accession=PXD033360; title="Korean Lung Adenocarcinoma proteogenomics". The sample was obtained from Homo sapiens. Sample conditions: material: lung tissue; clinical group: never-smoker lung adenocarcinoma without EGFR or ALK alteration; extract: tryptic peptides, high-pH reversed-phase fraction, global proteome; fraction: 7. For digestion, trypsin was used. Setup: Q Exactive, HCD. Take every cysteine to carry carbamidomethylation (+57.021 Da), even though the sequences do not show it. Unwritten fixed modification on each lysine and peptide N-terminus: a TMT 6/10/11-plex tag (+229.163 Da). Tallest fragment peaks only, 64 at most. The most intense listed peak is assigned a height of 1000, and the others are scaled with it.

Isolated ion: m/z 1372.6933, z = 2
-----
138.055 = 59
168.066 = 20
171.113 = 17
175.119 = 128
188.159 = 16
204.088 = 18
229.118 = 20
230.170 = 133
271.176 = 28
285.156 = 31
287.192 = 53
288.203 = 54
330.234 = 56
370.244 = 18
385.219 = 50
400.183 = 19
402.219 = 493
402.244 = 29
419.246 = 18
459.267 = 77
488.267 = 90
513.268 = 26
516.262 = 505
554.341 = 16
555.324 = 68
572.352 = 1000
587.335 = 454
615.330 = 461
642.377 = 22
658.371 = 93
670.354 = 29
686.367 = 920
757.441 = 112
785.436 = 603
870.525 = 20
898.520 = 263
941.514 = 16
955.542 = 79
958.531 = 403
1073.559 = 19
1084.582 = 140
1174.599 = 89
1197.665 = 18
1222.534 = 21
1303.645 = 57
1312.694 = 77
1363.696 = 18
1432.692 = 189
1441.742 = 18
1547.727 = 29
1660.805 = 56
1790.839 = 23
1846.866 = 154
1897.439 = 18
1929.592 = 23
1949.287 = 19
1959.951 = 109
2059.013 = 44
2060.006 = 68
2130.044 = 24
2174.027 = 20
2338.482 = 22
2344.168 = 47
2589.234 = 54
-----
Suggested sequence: GDNVAVIGEIDEETDSALDLGNIR - very strong
Molecular formula: C112[13C]4H191N30[15N]O45; Intensity explained: 93%; Protein's organism: Homo sapiens; Stretches of unproven order: S16-D19
Annotated peaks:
-----
138.055 = 59 (unassigned)
168.066 = 20 (unassigned)
171.113 = 17 (VA internal)
175.119 = 128 (y1+)
188.159 = 16 (unassigned)
204.088 = 18 (unassigned)
229.118 = 20 (ID internal)
230.170 = 133 (cleaved tag)
271.176 = 28 (y2-NH3+)
285.156 = 31 (NVA internal)
287.192 = 53 (b1+)
288.203 = 54 (y2+)
330.234 = 56 (unassigned)
370.244 = 18 (unassigned)
385.219 = 50 (y3-NH3+)
400.183 = 19 (DNVA internal)
402.219 = 493 (b2+)
402.244 = 29 (y3+)
419.246 = 18 (unassigned)
459.267 = 77 (y4+)
488.267 = 90 (a3+)
513.268 = 26 (unassigned)
516.262 = 505 (b3+)
554.341 = 16 (unassigned)
555.324 = 68 (y5-NH3+)
572.352 = 1000 (y5+)
587.335 = 454 (a4+)
615.330 = 461 (b4+)
642.377 = 22 (unassigned)
658.371 = 93 (a5+)
670.354 = 29 (y6-NH3+)
686.367 = 920 (b5+)
757.441 = 112 (a6+)
785.436 = 603 (b6+)
870.525 = 20 (a7+)
898.520 = 263 (b7+)
941.514 = 16 (y9-NH3+)
955.542 = 79 (b8+)
958.531 = 403 (y9+)
1073.559 = 19 (y10+)
1084.582 = 140 (b9+)
1174.599 = 89 (y11+)
1197.665 = 18 (b10+)
1222.534 = 21 (unassigned)
1303.645 = 57 (y12+)
1312.694 = 77 (b11+)
1363.696 = 18 (prec-H2O++)
1432.692 = 189 (y13+)
1441.742 = 18 (b12+)
1547.727 = 29 (y14+)
1660.805 = 56 (y15+)
1790.839 = 23 (unassigned)
1846.866 = 154 (y17+)
1897.439 = 18 (unassigned)
1929.592 = 23 (unassigned)
1949.287 = 19 (unassigned)
1959.951 = 109 (y18+)
2059.013 = 44 (y19+)
2060.006 = 68 (y19+ iso1)
2130.044 = 24 (y20+)
2174.027 = 20 (unassigned)
2338.482 = 22 (unassigned)
2344.168 = 47 (unassigned)
2589.234 = 54 (unassigned)
-----